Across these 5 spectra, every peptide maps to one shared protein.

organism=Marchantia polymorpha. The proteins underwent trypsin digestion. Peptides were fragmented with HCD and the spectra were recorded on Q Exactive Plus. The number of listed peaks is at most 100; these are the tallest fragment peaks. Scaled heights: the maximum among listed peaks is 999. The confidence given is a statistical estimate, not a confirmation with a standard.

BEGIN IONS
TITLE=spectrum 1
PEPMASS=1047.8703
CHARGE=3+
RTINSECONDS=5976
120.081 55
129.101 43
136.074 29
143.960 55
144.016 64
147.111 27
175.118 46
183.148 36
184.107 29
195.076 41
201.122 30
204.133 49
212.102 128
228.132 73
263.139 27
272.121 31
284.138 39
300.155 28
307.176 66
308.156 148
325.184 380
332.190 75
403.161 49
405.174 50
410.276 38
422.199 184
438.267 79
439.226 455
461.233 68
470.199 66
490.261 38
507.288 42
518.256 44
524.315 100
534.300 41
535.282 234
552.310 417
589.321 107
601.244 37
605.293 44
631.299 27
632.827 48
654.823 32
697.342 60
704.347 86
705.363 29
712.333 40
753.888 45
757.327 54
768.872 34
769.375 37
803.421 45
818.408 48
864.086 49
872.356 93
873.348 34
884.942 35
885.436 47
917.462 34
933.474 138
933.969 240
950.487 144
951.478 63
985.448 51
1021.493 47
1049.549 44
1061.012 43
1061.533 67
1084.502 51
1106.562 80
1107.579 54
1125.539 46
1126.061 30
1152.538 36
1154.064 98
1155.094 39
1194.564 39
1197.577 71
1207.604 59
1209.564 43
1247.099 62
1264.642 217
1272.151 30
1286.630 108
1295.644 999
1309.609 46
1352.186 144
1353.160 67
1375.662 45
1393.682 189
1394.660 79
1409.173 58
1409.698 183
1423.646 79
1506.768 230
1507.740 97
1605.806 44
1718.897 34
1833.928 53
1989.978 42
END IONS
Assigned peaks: immonium F 120.08; y1-H2O 129.10; y1 147.11; a2 184.11; b2-NH3 195.08; y2 204.13; b2 212.10; int LN 228.13; int GVD 272.12; int PW 284.14; int IEG 300.16; b3-H2O 307.18; b3-NH3 308.16; b3 325.18; y4 332.19; int MGVD 403.16; b4-NH3 422.20; int PLNL 438.27; b4 439.23; y5 461.23; int PWGE 470.20; int FVDK 490.26; a5 524.32; b5-H2O 534.30; b5-NH3 535.28; b5 552.31; y6 589.32; y13(2+) 632.83; y14(2+) 697.34; y7 704.35; y15(2+) 753.89; y8 803.42; b7-NH3 818.41; y18(2+) 917.46; y9-NH3 933.47; y9 950.49; b9 1021.49; y10 1049.55; y11 1106.56; y22(2+) 1125.54; b10 1152.54; y23(2+) 1154.06; y12 1207.60; b11 1209.56; y24(2+) 1247.10; y13 1264.64; y25-H2O(2+) 1286.63; y25(2+) 1295.64; y26(2+) 1352.19; y14-H2O 1375.66; y14 1393.68; y27(2+) 1409.17; b13 1423.65; y15 1506.77; y16 1605.81; y17 1718.90; y18 1833.93
Possible sequences:
1) NPLNLPWGEMGVDLVIEGTGVFVDKEGAGK	99%

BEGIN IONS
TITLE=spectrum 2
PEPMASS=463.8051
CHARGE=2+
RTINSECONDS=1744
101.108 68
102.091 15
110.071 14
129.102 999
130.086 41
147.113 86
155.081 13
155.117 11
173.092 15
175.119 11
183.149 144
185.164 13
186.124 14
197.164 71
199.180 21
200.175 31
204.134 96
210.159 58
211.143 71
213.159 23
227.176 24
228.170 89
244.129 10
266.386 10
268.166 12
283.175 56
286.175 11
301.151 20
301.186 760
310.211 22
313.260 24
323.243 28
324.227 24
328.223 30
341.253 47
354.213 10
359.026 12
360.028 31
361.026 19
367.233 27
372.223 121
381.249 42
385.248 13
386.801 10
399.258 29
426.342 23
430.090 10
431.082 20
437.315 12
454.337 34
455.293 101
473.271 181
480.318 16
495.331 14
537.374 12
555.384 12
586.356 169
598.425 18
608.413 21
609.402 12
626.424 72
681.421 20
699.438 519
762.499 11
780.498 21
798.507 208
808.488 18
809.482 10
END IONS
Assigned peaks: a1 101.11; y1-H2O 129.10; y1-NH3 130.09; y1 147.11; int PG 155.08; int TA 173.09; int VL-CO 185.16; y2-H2O 186.12; int LI-CO 199.18; a2 200.18; y2 204.13; b2-H2O 210.16; b2-NH3 211.14; int VL 213.16; int LI 227.18; b2 228.17; int ITA-H2O 268.17; y3-H2O 283.18; int ITA 286.18; y3 301.19; int LIT-H2O 310.21; a3 313.26; b3-H2O 323.24; b3-NH3 324.23; int LIT 328.22; b3 341.25; y4-H2O 354.21; y4 372.22; int LITA 399.26; a4 426.34; b4-NH3 437.32; b4 454.34; prec-NH3(2+) 455.29; y5 473.27; b5-H2O 537.37; b5 555.38; y6 586.36; a6 598.43; b6-H2O 608.41; b6 626.42; y7-H2O 681.42; y7 699.44; b8 780.50; y8 798.51
Possible sequences:
1) KVLITAPGK	99%

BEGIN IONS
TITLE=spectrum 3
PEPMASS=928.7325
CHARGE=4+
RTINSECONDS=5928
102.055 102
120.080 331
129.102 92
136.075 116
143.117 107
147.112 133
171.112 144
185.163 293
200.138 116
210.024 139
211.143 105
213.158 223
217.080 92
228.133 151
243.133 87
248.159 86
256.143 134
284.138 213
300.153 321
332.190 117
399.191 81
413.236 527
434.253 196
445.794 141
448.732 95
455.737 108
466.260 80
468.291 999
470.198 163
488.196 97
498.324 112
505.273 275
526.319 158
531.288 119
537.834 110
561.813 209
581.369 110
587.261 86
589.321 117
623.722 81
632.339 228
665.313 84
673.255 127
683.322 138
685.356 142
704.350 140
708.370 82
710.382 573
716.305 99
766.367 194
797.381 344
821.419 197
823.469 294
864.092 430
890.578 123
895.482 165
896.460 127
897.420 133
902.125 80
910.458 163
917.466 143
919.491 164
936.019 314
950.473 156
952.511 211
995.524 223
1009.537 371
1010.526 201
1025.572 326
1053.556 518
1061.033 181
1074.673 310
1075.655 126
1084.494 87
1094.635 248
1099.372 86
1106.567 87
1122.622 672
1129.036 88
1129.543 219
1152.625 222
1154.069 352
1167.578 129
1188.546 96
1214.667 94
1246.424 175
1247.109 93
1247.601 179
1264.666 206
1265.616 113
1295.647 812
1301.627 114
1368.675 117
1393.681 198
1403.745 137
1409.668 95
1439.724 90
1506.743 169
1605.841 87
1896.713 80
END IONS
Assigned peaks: immonium E 102.06; immonium F 120.08; y1-H2O 129.10; y1 147.11; a2 185.16; b2 213.16; int IEG 300.15; y4 332.19; int PWGE 470.20; b9(2+) 505.27; b10(2+) 561.81; y6 589.32; b6 685.36; y7 704.35; y25(3+) 864.09; b8 895.48; y18(2+) 917.47; y9 950.47; y20(2+) 995.52; b9 1009.54; y21(2+) 1061.03; y11 1106.57; b10 1122.62; y23(2+) 1154.07; y24(2+) 1247.11; y13-NH3 1247.60; y13 1264.67; y25(2+) 1295.65; y14 1393.68; y15 1506.74; y16 1605.84
Possible sequences:
1) IVSDRNPLNLPWGEMGVDLVIEGTGVFVDKEGAGK	99%

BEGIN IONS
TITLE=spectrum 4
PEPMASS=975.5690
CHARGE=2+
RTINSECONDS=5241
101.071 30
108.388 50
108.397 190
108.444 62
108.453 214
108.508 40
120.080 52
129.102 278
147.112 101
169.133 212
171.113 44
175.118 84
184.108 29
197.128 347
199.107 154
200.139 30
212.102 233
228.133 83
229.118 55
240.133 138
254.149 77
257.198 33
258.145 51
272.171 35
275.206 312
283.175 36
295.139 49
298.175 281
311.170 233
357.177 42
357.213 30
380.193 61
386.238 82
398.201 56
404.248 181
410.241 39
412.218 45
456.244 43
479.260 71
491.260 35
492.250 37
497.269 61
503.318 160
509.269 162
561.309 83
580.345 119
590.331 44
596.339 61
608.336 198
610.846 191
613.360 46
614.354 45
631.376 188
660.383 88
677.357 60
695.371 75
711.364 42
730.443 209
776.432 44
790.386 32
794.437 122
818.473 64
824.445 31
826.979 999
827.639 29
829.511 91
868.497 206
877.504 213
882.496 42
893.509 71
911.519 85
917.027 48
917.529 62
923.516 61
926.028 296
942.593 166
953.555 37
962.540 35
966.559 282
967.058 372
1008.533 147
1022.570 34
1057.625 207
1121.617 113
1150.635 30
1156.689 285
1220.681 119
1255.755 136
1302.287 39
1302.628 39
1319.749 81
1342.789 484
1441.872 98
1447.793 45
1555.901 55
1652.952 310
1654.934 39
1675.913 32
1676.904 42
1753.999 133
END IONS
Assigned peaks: immonium Q 101.07; y1-H2O 129.10; y1 147.11; a2 169.13; int PT-CO 171.11; int PN-CO 184.11; b2 197.13; int PT 199.11; int VQ-CO 200.14; int PN 212.10; int VQ 228.13; int DL 229.12; int EK-H2O 240.13; y2-H2O 257.20; int EK 258.15; y2 275.21; b3 298.18; int PNV 311.17; int QVE 357.18; int VEK 357.21; y3-H2O 386.24; int PNVS 398.20; y3 404.25; int TPNV 412.22; int VQVE 456.24; b5-H2O 491.26; int PNVSV 497.27; y4 503.32; b5 509.27; a6 580.35; b6-H2O 590.33; int PNVSVV 596.34; b6 608.34; y5-H2O 613.36; y5-NH3 614.35; y5 631.38; b7-H2O 677.36; b7 695.37; y6 730.44; b8-H2O 776.43; b8 794.44; y15-NH3(2+) 818.47; y15(2+) 826.98; y7 829.51; y16-H2O(2+) 868.50; y16(2+) 877.50; b9 893.51; y17-H2O(2+) 917.03; y17-H2O(2+) iso1 917.53; y17(2+) 926.03; y8 942.59; prec-H2O(2+) 966.56; prec-NH3(2+) 967.06; b10 1008.53; y9 1057.63; b11 1121.62; y10 1156.69; b12 1220.68; y11 1255.76; b13 1319.75; y12 1342.79; y14 1555.90; y15 1652.95; b16 1675.91; b16 iso1 1676.90; y16 1754.00
Possible sequences:
1) VPTPNVSVVDLVVQVEKK	99%

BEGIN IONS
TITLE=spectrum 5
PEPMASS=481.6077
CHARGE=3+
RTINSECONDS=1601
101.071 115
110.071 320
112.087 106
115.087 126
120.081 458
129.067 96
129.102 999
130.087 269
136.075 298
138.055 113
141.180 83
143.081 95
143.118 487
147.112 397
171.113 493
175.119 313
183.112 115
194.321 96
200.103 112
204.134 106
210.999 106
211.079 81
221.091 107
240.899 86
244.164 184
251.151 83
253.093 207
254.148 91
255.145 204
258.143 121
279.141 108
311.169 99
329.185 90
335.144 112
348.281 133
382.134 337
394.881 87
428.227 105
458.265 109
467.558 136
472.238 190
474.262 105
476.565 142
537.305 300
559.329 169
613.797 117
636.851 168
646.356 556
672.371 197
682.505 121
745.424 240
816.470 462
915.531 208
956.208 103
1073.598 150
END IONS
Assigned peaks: immonium Q 101.07; immonium R-NH3 112.09; a2 143.12; b2 171.11; y1 175.12; int SAV 258.14; y9(2+) 458.27; y11(2+) 537.31; y5 559.33; y13(2+) 636.85; y6 646.36; y14(2+) 672.37; y7 745.42; y8 816.47; y9 915.53; y11 1073.60
Possible sequences:
1) VAAQSAVAVSGAQKR	99%

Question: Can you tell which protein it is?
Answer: Glyceraldehyde-3-phosphate dehydrogenase (AXG93_4577s1050, A0A176W4W7).

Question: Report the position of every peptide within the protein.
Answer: VAAQSAVAVSGAQKR (48-62), IVSDRNPLNLPWGEMGVDLVIEGTGVFVDKEGAGK (143-177), NPLNLPWGEMGVDLVIEGTGVFVDKEGAGK (148-177), KVLITAPGK (185-193), VPTPNVSVVDLVVQVEKK (302-319).

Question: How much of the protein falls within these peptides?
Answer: 77/405 residues (19%).